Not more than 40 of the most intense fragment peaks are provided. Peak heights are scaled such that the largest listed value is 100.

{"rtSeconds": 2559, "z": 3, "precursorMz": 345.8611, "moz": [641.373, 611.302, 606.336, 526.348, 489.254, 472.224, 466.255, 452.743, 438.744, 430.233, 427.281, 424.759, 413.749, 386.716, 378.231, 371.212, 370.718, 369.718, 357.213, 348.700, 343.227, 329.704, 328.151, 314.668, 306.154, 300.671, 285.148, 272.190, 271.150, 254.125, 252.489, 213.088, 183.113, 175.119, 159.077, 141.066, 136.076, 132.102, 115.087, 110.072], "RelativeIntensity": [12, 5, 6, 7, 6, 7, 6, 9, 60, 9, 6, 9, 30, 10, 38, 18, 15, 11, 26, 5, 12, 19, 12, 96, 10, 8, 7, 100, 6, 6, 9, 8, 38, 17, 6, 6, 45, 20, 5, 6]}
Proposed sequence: NRSGGRLYL - 0.99
Molecular formula: C44H74N16O13 | Calculated mass: 1034.5621 Da | Precursor mass error: -0.6 ppm | Backbone bonds with an ion: 5 of 8 | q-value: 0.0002 | Neutral mass: 1034.561 Da | Stretches of unproven order: N1-R2, S3-G5
Peak labels:
132.10	y1
271.15	b2
472.22	b5
314.67	b6++
371.21	b7++
452.74	b8++
254.13	b2-NH3
611.30	b6-NH3
306.15	b6-NH3++
136.08	imm Y

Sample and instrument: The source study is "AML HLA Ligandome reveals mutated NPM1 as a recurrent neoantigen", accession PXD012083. In terms of species, the sample is from Homo sapiens. Conditions of this sample: clinical group: acute myeloid leukemia; extract: HLA-bound peptides (immunoprecipitation). Note that the peptides were measured with no protease digestion. Fragment ions were generated by HCD.